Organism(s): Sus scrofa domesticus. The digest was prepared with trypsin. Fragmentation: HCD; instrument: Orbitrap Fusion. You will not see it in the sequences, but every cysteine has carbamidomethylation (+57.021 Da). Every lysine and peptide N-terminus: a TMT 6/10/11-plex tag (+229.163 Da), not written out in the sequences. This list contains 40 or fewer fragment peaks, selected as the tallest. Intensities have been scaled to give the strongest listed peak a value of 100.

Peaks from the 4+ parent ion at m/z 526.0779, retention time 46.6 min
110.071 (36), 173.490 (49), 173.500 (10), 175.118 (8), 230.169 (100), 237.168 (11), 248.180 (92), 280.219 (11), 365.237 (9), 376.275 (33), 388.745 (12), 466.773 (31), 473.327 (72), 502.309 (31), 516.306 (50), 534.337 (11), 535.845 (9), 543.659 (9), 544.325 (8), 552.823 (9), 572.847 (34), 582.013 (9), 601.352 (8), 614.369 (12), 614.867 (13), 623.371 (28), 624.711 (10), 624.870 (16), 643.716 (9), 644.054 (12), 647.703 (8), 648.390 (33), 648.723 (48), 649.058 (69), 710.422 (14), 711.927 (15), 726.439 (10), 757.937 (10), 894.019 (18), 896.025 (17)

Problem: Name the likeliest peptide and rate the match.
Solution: KGCAGVITLNRPK
Estimated probability: 0.99

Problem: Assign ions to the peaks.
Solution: 230.169 [tag ion]; 237.168 [y2^2]; 376.275 [y1]; 466.773 [b5^2]; 473.327 [y2]; 516.306 [b6^2]; 535.845 [y7^2]; 543.659 [b11^3]; 572.847 [b7^2]; 614.369 [b8-H2O^2]; 614.867 [b8-H2O^2 iso1]; 623.371 [b8^2]; 726.439 [y4-NH3]; 757.937 [y12^2]

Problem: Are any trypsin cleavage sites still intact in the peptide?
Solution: The peptide has 1, after K1.

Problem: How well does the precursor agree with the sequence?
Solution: By calculation the m/z is 526.0775, which means an error of +0.7 ppm.